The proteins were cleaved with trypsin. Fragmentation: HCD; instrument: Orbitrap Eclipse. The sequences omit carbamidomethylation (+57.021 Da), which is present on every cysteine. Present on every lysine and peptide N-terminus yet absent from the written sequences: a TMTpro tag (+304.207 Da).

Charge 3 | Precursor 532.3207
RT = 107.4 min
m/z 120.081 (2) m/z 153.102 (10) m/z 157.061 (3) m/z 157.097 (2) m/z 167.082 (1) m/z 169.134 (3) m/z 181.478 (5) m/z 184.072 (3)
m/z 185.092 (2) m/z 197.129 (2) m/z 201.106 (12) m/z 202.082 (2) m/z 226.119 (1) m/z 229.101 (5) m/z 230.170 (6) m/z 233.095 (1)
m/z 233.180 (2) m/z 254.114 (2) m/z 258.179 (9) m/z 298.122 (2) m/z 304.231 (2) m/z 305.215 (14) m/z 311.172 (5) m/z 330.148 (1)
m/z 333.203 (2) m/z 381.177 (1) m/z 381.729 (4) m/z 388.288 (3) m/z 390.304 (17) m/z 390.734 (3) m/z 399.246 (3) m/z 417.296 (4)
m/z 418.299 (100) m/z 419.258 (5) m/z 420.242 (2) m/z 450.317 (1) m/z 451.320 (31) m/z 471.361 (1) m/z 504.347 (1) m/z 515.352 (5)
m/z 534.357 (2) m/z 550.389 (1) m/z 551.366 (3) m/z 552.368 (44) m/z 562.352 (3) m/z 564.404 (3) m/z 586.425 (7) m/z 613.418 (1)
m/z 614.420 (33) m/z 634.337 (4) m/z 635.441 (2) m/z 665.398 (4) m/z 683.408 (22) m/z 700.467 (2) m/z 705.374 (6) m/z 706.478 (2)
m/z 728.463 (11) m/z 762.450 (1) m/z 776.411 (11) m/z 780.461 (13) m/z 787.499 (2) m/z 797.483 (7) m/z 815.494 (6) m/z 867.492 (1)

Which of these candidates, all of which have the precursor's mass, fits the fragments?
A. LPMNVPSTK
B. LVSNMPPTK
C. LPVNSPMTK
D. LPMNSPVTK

C, namely LPVNSPMTK. b and y ion matches: 4 for A, 3 for B, 11 for C and 4 for D.

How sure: 0.99
Ions assigned: internal-SP-28 = 157.097, internal-SP-18 = 167.082, internal-PV-28 = 169.134, internal-NS-18 = 184.072, internal-SP = 185.092, internal-PV = 197.129, internal-PM-28 = 201.106, internal-NS = 202.082, internal-PM = 229.101, internal-MT = 233.095, tag ion = 305.215, internal-PVN = 311.172, internal-PMT = 330.148, y3-18^2 = 333.203, y4-18^2 = 381.729, a1 = 390.304, y4^2 = 390.734, b1 = 418.299, y1 = 451.320, b2 = 515.352, y2-18 = 534.357, y2 = 552.368, a3 = 586.425, b3 = 614.420, y3-18 = 665.398, y3 = 683.408, a4 = 700.467, b4 = 728.463, y4-18 = 762.450, y4 = 780.461, a5 = 787.499, b5-18 = 797.483, b5 = 815.494, y5 = 867.492